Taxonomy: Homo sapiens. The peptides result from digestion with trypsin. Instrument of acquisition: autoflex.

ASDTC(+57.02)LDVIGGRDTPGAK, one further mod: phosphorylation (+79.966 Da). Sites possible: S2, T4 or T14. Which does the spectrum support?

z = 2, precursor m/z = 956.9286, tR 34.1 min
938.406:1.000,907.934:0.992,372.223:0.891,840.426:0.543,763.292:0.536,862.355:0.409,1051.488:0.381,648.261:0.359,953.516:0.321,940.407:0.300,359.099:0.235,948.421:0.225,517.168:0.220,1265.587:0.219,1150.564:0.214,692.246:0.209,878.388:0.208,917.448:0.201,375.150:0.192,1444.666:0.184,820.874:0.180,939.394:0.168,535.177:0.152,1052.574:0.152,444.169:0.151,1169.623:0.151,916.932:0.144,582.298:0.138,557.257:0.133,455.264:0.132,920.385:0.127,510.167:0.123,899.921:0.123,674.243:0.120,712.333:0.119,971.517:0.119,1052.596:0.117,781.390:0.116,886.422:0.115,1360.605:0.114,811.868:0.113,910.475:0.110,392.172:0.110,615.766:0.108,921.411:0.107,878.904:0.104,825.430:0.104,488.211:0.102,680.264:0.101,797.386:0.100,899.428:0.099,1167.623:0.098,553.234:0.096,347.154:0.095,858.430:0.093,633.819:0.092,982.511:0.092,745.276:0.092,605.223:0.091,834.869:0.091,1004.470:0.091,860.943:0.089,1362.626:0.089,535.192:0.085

The ions b7 at 763.292, b8 at 862.355 and y9 at 938.406 fit T14 and not T4. It is T14, and not S2, that fits b7 at 763.292, b8 at 862.355 and y9 at 938.406. Localized to T14: ASDTC(+57.02)LDVIGGRDT(+79.97)PGAK.

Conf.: almost certain, 99%
Fragment ions: [(938.406, "y9"), (907.934, "precursor-H3PO4(2+)"), (372.223, "y4"), (840.426, "y9-H3PO4"), (763.292, "b7"), (862.355, "b8"), (1051.488, "y10"), (648.261, "b6"), (953.516, "y10-H3PO4"), (948.421, "precursor-NH3(2+)"), (517.168, "b5-H2O"), (1265.587, "y12"), (1150.564, "y11"), (375.150, "b4"), (535.177, "b5"), (455.264, "y5-H3PO4"), (920.385, "y9-H2O"), (510.167, "internal-GRDT(+79.97)"), (1052.596, "y11-H3PO4"), (1360.605, "b13"), (811.868, "y15-NH3(2+)"), (921.411, "y17(2+)"), (1167.623, "y12-H3PO4"), (553.234, "y5"), (347.154, "a4"), (745.276, "b7-H2O")]